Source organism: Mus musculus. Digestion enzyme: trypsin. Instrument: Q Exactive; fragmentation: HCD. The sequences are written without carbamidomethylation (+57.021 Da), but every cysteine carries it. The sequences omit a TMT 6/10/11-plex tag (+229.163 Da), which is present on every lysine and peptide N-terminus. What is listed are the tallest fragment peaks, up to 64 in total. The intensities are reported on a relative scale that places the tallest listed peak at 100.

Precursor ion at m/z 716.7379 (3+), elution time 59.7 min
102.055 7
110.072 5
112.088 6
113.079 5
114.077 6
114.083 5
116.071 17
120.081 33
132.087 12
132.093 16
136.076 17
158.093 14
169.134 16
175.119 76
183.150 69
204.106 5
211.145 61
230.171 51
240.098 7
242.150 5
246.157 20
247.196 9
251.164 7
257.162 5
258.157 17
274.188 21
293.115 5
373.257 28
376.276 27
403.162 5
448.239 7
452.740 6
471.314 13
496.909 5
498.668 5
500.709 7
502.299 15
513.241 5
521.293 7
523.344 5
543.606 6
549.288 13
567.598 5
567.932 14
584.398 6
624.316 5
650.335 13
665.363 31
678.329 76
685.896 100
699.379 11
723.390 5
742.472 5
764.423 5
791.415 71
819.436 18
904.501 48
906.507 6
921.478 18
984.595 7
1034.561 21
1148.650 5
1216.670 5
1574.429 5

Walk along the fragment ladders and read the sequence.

Precursor m/z 716.7379 at 3+ works out to 2147.192 Da neutral mass.

The y ions, taken from the C-terminus, build up from water plus a proton (19.018):
y1 175.119: +156.101 = R
y2 274.188: +99.069 = V
y3 373.257: +99.069 = V
y4 502.299: +129.042 = E
y5 665.363: +163.064 = Y
y7 921.478: +256.115 = a mass that would fit Q + Q
y8 1034.561: +113.083 = L/I
Delta (MH+ - last y): 1113.64 = an open gap

b ladder, read from the N-terminal end, beginning with a proton (1.007):
b(n) 448.239: +447.232 = a mass that would fit A + M(+15.99), or M + S, after taking off the terminal +229.16
b(n) 549.288: +101.049 = T
b(n) 678.329: +129.041 = E
b(n) 791.415: +113.086 = L/I
b(n) 904.501: +113.086 = L/I

From b 904.501, y 1034.561 and the neutral mass: 210.14 = a mass that would fit L/I + P

Reading, N- to C-terminus: <447.232>TELL<210.14>L<256.115>YEVVR (unresolved stretches are given as masses). Read L as L or I.

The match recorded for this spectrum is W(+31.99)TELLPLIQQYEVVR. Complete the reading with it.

- (+229.16)-W(+31.99): calculated 447.232, observed 447.232
- PL: calculated 210.137, observed 210.14
- QQ: calculated 256.117, observed 256.115
The peptide's calculated mass is 2147.183 Da.

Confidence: high
Ion assignments: 175.12 y(1), 274.19 y(2), 373.26 y(3), 502.30 y(4), 665.36 y(5), 921.48 y(7), 1034.56 y(8), 448.24 b(1), 549.29 b(2), 678.33 b(3), 791.42 b(4), 904.50 b(5), 158.09 y(1)-NH3, 257.16 y(2)-NH3, 521.29 a(2), 650.34 a(3), 183.15 int LP-CO, 211.15 int LP, 242.15 int IQ, 293.12 int YE, 102.06 immonium E, 112.09 immonium R-NH3, 136.08 immonium Y, 230.17 whole tag